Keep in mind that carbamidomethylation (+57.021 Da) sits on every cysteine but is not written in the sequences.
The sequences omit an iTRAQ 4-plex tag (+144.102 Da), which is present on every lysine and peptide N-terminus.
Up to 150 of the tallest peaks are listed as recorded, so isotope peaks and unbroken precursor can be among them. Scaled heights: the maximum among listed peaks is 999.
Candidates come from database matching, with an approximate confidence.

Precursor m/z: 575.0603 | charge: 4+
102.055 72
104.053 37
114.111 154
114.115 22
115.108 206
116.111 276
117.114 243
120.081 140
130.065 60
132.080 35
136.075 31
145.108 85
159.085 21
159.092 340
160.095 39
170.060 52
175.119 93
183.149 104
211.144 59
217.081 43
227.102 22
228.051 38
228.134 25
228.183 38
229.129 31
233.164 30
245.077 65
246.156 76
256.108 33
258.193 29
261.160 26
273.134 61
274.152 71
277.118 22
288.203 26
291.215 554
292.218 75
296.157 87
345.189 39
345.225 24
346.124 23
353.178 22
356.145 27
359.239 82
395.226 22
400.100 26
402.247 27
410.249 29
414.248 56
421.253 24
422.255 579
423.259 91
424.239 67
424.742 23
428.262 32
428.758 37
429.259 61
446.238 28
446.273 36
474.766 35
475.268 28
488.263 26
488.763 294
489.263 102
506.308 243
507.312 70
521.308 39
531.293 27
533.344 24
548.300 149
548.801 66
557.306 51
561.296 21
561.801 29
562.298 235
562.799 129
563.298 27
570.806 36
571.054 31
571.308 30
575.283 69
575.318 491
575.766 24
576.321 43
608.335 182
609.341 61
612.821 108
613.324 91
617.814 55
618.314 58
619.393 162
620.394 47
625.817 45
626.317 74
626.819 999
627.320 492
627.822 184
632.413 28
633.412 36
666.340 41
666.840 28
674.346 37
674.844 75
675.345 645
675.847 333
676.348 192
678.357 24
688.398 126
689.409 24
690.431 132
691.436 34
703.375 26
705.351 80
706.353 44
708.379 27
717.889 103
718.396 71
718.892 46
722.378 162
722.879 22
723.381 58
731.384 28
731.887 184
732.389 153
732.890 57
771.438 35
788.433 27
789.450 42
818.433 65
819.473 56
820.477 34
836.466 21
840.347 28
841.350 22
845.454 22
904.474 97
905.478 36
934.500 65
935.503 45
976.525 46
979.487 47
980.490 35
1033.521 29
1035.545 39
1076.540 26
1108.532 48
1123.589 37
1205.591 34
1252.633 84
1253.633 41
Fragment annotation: 626.819 b8++, 675.345 b9++, 422.255 y2, 291.215 y1, 627.320 b8++ isotope, 159.092 imm(W), 675.847 b9++ isotope, 488.763 b6++, 116.111 tag reporter, 117.114 tag reporter, 562.298 b7++, 115.108 tag reporter, 676.348 b9++ 2nd isotope, 731.887 b10++, 627.822 b8++ 2nd isotope, 608.335 y3, 722.378 y4, 114.111 tag reporter, 732.389 b10++ isotope, 120.081 imm(F), 562.799 b7++ isotope, 183.149 int. PL-CO, 489.263 b6++ isotope, 423.259 y2 isotope, 296.157 y3-NH3++, 145.108 whole tag, 1252.633 b8, 705.351 y4-NH3, 246.156 a1, 292.218 y1 isotope, 102.055 imm(E), 274.152 b1, 424.239 b5++, 818.433 y5-NH3, 609.341 y3 isotope, 211.144 int. PL, 618.314 b8-H2O++ isotope, 723.381 y4 isotope, 732.890 b10++ 2nd isotope, 617.814 b8-H2O++, 976.525 b6, 706.353 y4-NH3 isotope, 666.340 b9-H2O++, 1253.633 b8 isotope, 160.095 imm(W) isotope, 345.189 b2, 104.053 imm(M), 1123.589 b7, 570.806 p-NH3++++, 571.054 p-NH3++++ isotope, 571.308 p-NH3++++ 2nd isotope, 666.840 b9-H2O++ isotope, 446.238 b3, 788.433 b11++, 531.293 int. EKE, 402.247 int. EK, 563.298 b7++ 2nd isotope, 228.134 int. LN, 678.357 int. EKEF, 424.742 b5++ isotope, 845.454 b12++, 353.178 y4-NH3++, 227.102 int. EP, 277.118 int. EF, 114.115 tag reporter
Proposed peptide: EATEKEFEPLLNWMK
Reliability: very strong
Other contenders: none in contention
Modified residues: only the fixed ones | Chemical formula: C97[13C]9H165N22[15N]3O29S | Precursor error: -0.8 ppm | Share of listed intensity explained: 65% | Bonds covered: 13 of 14 | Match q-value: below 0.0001 | Source protein: Endoplasmin (Hsp90b1, P08113) | Position in protein: 609-623 | Neutral mass: 2296.212 Da | Residues whose order the peaks leave open: E4-K5

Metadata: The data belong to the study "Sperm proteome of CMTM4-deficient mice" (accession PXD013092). organism=Mus musculus. Cmtm4 knockout mice made by CRISPR-Cas9 show male infertility. Sperm proteins from pooled knockout and wild-type mice were compared by iTRAQ-labelled quantitative proteomics. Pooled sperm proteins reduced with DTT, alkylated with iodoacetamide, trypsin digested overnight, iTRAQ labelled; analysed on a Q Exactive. Recorded for this sample: material: sperm; itraq mix: Cmtm4 knockout and wild type. Proteins were digested with trypsin. Acquisition instrument: Q Exactive.